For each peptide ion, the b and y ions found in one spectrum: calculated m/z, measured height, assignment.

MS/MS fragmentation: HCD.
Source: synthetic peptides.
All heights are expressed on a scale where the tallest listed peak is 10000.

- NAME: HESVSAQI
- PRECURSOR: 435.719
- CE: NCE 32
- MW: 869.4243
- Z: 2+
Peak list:
132.102=9019 <y1>
267.109=10000 <b2>
354.141=4590 <b3>
453.209=5576 <b4>
540.241=6724 <b5>
611.278=6392 <b6>
739.337=2622 <b7>

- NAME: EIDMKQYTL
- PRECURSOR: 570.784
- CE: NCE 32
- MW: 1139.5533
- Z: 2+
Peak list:
132.102=8999 <y1>
233.150=10000 <y2>
243.134=3000 <b2>
358.161=2000 <b3>
506.263=1666 <y8++>
524.271=1000 <y4>
617.296=667 <b5>
652.366=5000 <y5>
745.355=2333 <b6>
783.407=3333 <y6>
898.434=7334 <y7>
908.418=1666 <b7>
1009.466=667 <b8>

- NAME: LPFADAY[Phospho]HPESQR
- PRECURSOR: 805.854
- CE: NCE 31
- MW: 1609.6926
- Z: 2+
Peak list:
175.119=1300 <y1>
211.144=2300 <b2>
303.178=400 <y2>
358.213=1100 <b3>
377.186=100 <y6++>
390.210=1700 <y3>
429.250=800 <b4>
519.252=400 <y4>
534.219=700 <y8++>
544.277=1200 <b5>
591.732=900 <y9++>
615.314=400 <b6>
616.305=6802 <y5>
627.251=2400 <y10++>
700.785=2800 <y11++>
749.312=10000 <y12++>
753.364=3401 <y6>
858.343=700 <b7>
995.402=1100 <b8>
996.393=2400 <y7>
1067.431=2700 <y8>
1182.458=2600 <y9>
1221.498=400 <b10>
1253.495=2700 <y10>
1400.563=2100 <y11>

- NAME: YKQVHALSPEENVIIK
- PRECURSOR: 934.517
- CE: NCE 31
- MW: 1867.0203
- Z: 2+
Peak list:
147.113=7061 <y1>
260.197=10000 <y2>
292.166=5884 <b2>
373.281=5884 <y3>
420.224=8237 <b3>
472.349=1177 <y4>
519.293=4119 <b4>
586.392=1765 <y5>
641.825=1177 <b11++>
656.352=5884 <b5>
675.375=1177 <y12++>
698.846=6470 <b12++>
715.435=1177 <y6>
727.389=5884 <b6>
748.381=5293 <b13++>
804.923=1177 <b14++>
840.473=5293 <b7>
927.505=4707 <b8>
941.530=5293 <y8>
1028.562=5293 <y9>
1141.646=4119 <y10>
1153.600=588 <b10>
1212.683=3530 <y11>
1282.643=588 <b11>
1349.742=2942 <y12>
1448.811=1177 <y13>
1495.754=588 <b13>

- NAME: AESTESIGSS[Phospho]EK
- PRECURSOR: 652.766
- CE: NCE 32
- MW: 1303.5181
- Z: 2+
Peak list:
147.113=1200 <y1>
201.087=10000 <b2>
276.155=1500 <y2>
288.119=1500 <b3>
389.167=400 <b4>
443.154=600 <y3>
518.209=300 <b5>
530.186=400 <y4>
587.207=6299 <y5>
605.241=200 <b6>
700.291=2500 <y6>
787.323=5801 <y7>
916.366=1600 <y8>
1017.414=2100 <y9>
1104.446=4900 <y10>

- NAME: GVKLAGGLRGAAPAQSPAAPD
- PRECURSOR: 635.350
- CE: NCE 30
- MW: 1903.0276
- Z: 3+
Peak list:
231.098=10000 <y2>
302.135=500 <y3>
398.276=400 <b4>
469.313=300 <b5>
470.225=300 <y5>
526.322=400 <b12++>
610.367=500 <b14++>
674.396=900 <b15++>
717.912=1801 <b16++>
766.439=200 <b17++>
801.957=1000 <b18++>
837.476=1100 <b19++>
1051.637=500 <b12>
1219.727=200 <b14>
1347.786=200 <b15>
1434.818=200 <b16>

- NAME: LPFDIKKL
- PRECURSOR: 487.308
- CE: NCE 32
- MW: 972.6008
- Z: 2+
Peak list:
132.102=1200 <y1>
211.144=700 <b2>
260.197=2000 <y2>
382.239=500 <y6++>
388.292=1000 <y3>
421.760=900 <b7++>
430.766=10000 <y7++>
473.239=1200 <b4>
501.376=800 <y4>
586.324=200 <b5>
616.403=1801 <y5>
714.419=400 <b6>
763.471=3101 <y6>
842.513=300 <b7>
860.524=2300 <y7>

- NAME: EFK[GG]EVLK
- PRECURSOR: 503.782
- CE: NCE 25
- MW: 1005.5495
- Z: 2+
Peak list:
147.113=10000 <y1>
260.197=6099 <y2>
277.118=1500 <b2>
359.265=3301 <y3>
365.727=2600 <y5++>
439.261=3899 <y6++>
488.308=7202 <y4>
519.256=1600 <b3>
648.299=200 <b4>
730.446=6899 <y5>
747.367=500 <b5>
860.451=1000 <b6>
877.514=600 <y6>

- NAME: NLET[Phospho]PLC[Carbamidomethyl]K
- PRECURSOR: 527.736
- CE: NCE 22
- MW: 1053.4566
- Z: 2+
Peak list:
147.113=700 <y1>
228.134=4800 <b2>
307.143=600 <y2>
357.177=900 <b3>
414.172=200 <y6++>
420.228=200 <y3>
470.714=2600 <y7++>
517.280=1899 <y4>
538.191=200 <b4>
698.294=1899 <y5>
827.337=10000 <y6>
908.358=100 <b7>
940.421=400 <y7>